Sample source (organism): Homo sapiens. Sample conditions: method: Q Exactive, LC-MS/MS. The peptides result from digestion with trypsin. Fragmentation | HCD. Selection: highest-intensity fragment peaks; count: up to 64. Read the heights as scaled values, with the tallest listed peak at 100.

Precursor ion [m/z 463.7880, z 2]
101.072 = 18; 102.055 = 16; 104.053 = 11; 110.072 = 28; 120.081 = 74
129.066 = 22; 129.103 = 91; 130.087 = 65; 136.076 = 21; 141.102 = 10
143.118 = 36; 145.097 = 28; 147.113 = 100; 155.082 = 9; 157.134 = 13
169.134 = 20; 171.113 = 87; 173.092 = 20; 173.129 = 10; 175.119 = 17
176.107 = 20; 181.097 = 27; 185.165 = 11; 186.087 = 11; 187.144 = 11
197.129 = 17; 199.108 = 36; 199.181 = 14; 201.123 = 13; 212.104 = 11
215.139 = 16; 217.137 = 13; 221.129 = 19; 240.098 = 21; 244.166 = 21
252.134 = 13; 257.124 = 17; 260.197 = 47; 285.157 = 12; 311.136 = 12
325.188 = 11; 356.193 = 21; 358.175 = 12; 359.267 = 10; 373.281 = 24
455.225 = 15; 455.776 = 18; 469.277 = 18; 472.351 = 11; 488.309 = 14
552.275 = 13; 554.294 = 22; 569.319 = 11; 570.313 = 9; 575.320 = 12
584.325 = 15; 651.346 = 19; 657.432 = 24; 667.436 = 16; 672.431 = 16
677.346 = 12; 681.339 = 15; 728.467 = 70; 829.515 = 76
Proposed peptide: PTAGQVLLK
Probability correct: 0.90
Other possibilities: PTAGQVILK - 0.05
Leucine and isoleucine cannot be told apart here.
Theoretical neutral mass: 925.5597 Da; Share of listed intensity explained: 57%; Neutral mass: 925.561 Da
Fragment annotation (best match): 147.11 [y1]; 129.10 [y1-18]; 171.11 [a2]; 829.52 [y8]; 728.47 [y7]; 130.09 [y1-17]; 260.20 [y2]; 199.11 [b2]; 145.10 [internal TA-28]; 181.10 [b2-18]; 373.28 [y3]; 657.43 [y6]; 129.07 [internal AG]; 554.29 [b6]; 356.19 [internal AGQV]; 173.09 [internal TA]; 101.07 [imm(Q)]; 257.12 [internal AGQ]; 455.23 [b5]; 252.13 [b3-18]; 358.18 [internal TAGQ]; 285.16 [internal GQV]; 472.35 [y4]; 186.09 [internal GQ]; 155.08 [internal TA-18]